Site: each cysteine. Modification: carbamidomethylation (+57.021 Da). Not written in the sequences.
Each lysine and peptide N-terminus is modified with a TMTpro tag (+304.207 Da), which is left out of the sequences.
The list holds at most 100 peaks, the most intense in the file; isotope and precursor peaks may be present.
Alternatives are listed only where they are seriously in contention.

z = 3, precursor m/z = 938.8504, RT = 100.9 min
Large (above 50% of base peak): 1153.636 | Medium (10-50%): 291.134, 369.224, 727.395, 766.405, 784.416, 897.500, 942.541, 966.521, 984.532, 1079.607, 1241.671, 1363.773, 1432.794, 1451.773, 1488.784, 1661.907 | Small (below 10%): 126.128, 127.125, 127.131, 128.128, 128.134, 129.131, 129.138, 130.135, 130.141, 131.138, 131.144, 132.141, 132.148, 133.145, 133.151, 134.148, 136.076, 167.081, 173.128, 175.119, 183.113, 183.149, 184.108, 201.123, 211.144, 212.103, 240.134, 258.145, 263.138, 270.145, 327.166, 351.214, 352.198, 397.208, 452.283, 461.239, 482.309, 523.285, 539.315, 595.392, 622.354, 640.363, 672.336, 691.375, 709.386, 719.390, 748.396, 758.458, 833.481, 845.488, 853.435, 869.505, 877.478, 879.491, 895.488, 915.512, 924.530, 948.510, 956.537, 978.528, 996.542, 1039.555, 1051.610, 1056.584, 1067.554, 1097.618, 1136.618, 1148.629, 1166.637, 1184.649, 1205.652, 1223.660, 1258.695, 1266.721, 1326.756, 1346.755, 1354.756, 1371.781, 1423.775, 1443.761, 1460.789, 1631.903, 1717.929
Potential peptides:
  FSTSGLSISGLN(-nh3)PLPNPSYLLPPR, fairly confident
Elemental formula: C124[13C]7H205N29[15N]2O37
Theoretical neutral mass: 2813.5288 Da
Error: +0.2 ppm
Explained intensity: 84%
Cleavages seen: 22 of 23
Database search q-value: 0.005
From protein: Alpha-internexin (Ina, P23565)
Location: 407-430
Species: Rattus norvegicus
Neutral mass: 2813.529 Da
Marked peaks: [(1153.636, "y10"), (1363.773, "y12"), (784.416, "b5"), (966.521, "b7-H2O"), (984.532, "b7"), (897.500, "b6"), (942.541, "y8"), (369.224, "y3"), (1661.907, "b14"), (727.395, "b4"), (1079.607, "b8-H2O"), (1241.671, "b10"), (766.405, "b5-H2O"), (1451.773, "b12"), (1223.660, "b10-H2O"), (709.386, "b4-H2O"), (133.151, "tag reporter"), (212.103, "internal-PN"), (640.363, "b3"), (452.283, "b1"), (1097.618, "b8"), (133.145, "tag reporter"), (869.505, "a6"), (1184.649, "b9"), (622.354, "b3-H2O"), (183.149, "internal-PL-CO"), (1266.721, "y11"), (352.198, "y3-NH3"), (1056.584, "y9"), (175.119, "y1"), (482.309, "y4"), (134.148, "tag reporter"), (1136.618, "y10-NH3"), (132.148, "tag reporter"), (1354.756, "b11"), (128.128, "tag reporter"), (130.141, "tag reporter"), (127.125, "tag reporter"), (131.144, "tag reporter"), (132.141, "tag reporter"), (126.128, "tag reporter"), (128.134, "tag reporter"), (1166.637, "b9-H2O"), (129.138, "tag reporter"), (127.131, "tag reporter"), (130.135, "tag reporter"), (595.392, "y5"), (131.138, "tag reporter"), (129.131, "tag reporter"), (758.458, "y6"), (1460.789, "y13"), (1346.755, "y12-NH3"), (539.315, "b2"), (1717.929, "y16"), (173.128, "internal-LS-CO"), (240.134, "internal-SGL-H2O"), (672.336, "internal-PNPSYL"), (956.537, "a7"), (201.123, "internal-LS"), (136.076, "imm Y"), (1039.555, "y9-NH3"), (845.488, "y7"), (1423.775, "a12"), (183.113, "internal-LS-H2O"), (211.144, "internal-PL"), (924.530, "y8-H2O"), (879.491, "b6-H2O"), (461.239, "internal-PSYL"), (1326.756, "a11"), (258.145, "internal-SGL"), (351.214, "y3-H2O"), (1443.761, "y13-NH3"), (184.108, "internal-PN-CO")]

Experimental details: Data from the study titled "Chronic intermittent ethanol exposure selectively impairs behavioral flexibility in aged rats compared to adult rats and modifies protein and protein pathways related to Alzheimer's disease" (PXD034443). Species of origin: Rattus norvegicus. Conditions of this sample: material: hippocampus; time: young adult (8 weeks old at start); tmt mix: ethanol gavage and water gavage rats; fraction: 22. The digesting enzyme was trypsin. The instrument used was Q Exactive HF.